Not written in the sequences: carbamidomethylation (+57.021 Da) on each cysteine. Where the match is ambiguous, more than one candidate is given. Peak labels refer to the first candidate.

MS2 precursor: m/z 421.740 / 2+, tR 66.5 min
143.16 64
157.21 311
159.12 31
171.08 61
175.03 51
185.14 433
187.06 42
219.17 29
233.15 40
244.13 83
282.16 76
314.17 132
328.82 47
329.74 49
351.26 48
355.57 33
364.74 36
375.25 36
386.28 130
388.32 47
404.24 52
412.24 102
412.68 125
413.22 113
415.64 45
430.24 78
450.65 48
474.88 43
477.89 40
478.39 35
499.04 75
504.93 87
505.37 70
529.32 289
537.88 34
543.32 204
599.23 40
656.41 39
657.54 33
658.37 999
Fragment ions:
y2 244.13
y3 430.24
y4 529.32
y5 658.37
y5++ 329.74
y6++ 386.28
b2 185.14
b3 314.17
b5 599.23
y3-H2O 412.24
a2 157.21
p-H2O++ 412.68
immonium W 159.12
Matches:
1. ALEVWPK [99%]
PTMs: none; Chemical formula: C41H63N9O10; Calculated monoisotopic mass: 841.4698 Da; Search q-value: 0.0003; From protein: UDP-N-acetylglucosamine--peptide N-acetylglucosaminyltransferase SPINDLY (AB1Y20_001486, A0AB34K8I6); Residues: 324-330; Organism: Prymnesium parvum; Residues the ladder does not order: P6-K7

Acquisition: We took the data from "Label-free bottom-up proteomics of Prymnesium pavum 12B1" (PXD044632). The specimen is from Prymnesium parvum. Experimental condition: strain: 12B1; material: lyophilized cell pellet; extract: tryptic peptides (urea/SDS lysate). The protease here was trypsin. The spectra come from Orbitrap Fusion, and fragmentation was by CID. MS2 resolution: low (0.5 m/z tolerance).